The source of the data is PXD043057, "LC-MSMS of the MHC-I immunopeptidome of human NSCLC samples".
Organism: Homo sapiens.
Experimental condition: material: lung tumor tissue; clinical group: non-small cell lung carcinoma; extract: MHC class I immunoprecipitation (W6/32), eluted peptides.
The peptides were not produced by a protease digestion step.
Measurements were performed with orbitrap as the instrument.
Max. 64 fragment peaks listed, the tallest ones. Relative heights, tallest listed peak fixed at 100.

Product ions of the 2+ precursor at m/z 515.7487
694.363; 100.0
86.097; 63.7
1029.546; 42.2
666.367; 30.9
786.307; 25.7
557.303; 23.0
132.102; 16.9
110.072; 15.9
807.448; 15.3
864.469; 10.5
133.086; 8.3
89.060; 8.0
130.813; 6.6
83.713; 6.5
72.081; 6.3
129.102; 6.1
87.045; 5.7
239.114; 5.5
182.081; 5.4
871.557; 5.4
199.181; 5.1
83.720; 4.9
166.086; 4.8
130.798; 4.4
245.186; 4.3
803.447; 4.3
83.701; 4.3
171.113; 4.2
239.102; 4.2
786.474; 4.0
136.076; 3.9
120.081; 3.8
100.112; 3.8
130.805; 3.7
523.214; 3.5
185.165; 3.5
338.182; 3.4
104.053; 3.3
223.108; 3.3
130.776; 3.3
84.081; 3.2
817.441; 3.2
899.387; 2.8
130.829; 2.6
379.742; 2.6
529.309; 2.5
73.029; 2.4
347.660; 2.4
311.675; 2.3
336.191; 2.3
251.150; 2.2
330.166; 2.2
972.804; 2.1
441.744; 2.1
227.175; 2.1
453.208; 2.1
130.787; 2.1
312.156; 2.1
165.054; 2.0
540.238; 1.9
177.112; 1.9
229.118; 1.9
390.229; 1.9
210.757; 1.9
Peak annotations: imm L/I (86.097), b7 (786.307), y1 (132.102), imm H (110.072), imm V (72.081), b2 (239.114), y2 (245.186), b3 (338.182), imm M (104.053), b8 (899.387), y2-H2O (227.175), b4 (453.208), b5 (540.238)
First choice: THVDSMDLI (99%)
Mods: none
Chemical formula: C43H71N11O16S
Source protein: Interferon-induced protein 44 (IFI44, Q8TCB0)
Location: 346-354
Residues the ladder does not order: T1-H2, M6-D7